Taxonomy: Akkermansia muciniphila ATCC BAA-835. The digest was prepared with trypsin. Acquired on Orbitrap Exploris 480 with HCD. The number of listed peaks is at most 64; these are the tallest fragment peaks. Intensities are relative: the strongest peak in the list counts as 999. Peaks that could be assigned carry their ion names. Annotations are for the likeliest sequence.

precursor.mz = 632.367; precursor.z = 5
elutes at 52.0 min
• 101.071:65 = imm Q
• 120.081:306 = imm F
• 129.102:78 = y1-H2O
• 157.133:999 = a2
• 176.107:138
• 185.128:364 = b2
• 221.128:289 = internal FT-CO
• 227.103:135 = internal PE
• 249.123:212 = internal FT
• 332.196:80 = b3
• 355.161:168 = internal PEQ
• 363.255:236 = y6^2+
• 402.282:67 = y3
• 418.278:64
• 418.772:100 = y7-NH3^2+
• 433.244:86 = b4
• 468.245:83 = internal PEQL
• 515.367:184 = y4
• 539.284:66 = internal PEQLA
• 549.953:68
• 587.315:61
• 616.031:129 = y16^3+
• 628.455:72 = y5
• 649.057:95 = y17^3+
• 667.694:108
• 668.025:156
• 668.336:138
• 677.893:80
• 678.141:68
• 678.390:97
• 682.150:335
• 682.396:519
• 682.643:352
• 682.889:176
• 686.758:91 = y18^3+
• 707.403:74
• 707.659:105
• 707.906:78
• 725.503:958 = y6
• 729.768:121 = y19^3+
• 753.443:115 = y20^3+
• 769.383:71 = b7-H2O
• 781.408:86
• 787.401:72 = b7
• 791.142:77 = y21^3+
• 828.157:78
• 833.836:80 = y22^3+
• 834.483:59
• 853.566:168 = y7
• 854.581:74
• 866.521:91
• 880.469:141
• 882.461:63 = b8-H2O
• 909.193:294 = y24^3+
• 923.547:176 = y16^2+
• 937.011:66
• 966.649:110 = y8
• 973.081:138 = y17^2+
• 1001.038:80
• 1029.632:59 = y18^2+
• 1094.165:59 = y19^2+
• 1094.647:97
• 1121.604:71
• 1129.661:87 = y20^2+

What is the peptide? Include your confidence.
AIFTPEQLAELVDSIKEHGIIQPLIVRK
Reliability: secure, 99%

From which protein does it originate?
ParB-like partition protein (Amuc_0133, B2ULT3), residues 49 to 76.

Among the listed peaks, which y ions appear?
y3, y4, y5, y6, y7, y8, y16, y17, y18, y19, y20, y21, y22 and y24.